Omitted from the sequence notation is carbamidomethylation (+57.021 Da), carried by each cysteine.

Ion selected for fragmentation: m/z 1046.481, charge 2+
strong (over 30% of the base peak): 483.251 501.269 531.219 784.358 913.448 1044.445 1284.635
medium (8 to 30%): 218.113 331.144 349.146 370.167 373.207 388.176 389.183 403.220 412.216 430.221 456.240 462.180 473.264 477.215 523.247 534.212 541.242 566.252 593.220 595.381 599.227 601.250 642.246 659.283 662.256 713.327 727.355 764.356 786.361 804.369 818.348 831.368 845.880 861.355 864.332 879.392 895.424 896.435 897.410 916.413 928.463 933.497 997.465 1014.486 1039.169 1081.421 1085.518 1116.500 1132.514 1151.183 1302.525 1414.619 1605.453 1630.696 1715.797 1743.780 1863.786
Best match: ISQTAPEWTAQAMEAQMAQ
Confidence: 99%
Molecular formula: C88H138N24O31S2; Monoisotopic mass: 2090.9401 Da; Intensity explained: 42%; Cleavages seen: 10 of 18; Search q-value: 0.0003; Protein match: COP9 signalosome complex subunit 4 (Cops4, O88544); Residues: 388-406
Labelled peaks: 218.113 is y2; 331.144 is y3-H2O; 412.216 is b4-H2O; 430.221 is b4; 477.215 is y4; 483.251 is b5-H2O; 501.269 is b5; 531.219 is y5-NH3; 659.283 is y6-H2O; 713.327 is internal-PEWTAQ; 727.355 is b7; 861.355 is y8-H2O; 895.424 is b8-H2O; 913.448 is b8; 997.465 is b9-NH3; 1014.486 is b9; 1085.518 is b10; 1284.635 is b12; 1715.797 is a16; 1743.780 is b16

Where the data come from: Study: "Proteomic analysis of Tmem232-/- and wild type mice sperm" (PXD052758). Species of origin: Mus musculus. Conditions of this sample: material: sperm from caudal epididymis; time: 8 weeks old; multiplexed genotypes: Tmem232 knockout and wild type. The proteins underwent trypsin digestion. The mass spectrometer used for acquisition was timsTOF Pro. Peaks come from MaxQuant's processed lists, in which most multiply charged fragments are given as 1+.